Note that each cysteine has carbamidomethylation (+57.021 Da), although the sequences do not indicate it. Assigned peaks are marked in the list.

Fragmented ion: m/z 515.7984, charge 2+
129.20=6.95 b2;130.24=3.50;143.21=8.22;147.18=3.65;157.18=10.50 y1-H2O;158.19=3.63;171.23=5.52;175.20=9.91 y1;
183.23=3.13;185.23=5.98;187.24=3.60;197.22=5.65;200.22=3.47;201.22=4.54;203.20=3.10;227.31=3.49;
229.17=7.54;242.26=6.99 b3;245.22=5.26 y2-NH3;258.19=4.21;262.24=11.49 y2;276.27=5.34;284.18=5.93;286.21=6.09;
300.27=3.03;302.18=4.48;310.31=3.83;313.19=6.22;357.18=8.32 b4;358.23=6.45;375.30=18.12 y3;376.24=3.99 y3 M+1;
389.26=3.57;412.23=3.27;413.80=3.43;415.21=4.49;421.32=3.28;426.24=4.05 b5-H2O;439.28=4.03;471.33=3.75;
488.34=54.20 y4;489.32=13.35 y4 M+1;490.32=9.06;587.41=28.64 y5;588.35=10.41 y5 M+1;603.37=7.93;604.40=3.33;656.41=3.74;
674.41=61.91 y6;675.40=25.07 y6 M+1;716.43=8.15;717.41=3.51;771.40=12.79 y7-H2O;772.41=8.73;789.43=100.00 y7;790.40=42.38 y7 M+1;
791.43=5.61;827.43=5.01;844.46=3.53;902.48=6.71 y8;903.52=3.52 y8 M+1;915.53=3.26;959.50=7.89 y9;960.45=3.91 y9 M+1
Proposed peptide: AGLDSVILSR (prob. 99%)
Mods: none
Share of listed intensity explained: 70%
Backbone bonds with an ion: 9 of 9
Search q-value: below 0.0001
Measured neutral mass: 1029.582 Da

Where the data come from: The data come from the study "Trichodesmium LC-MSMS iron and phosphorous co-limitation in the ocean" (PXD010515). The sample was prepared from Trichodesmium erythraeum IMS101. Digest: trypsin. Mass spectrometer used: Orbitrap Fusion. Expect fragment mass errors of up to 0.5 m/z.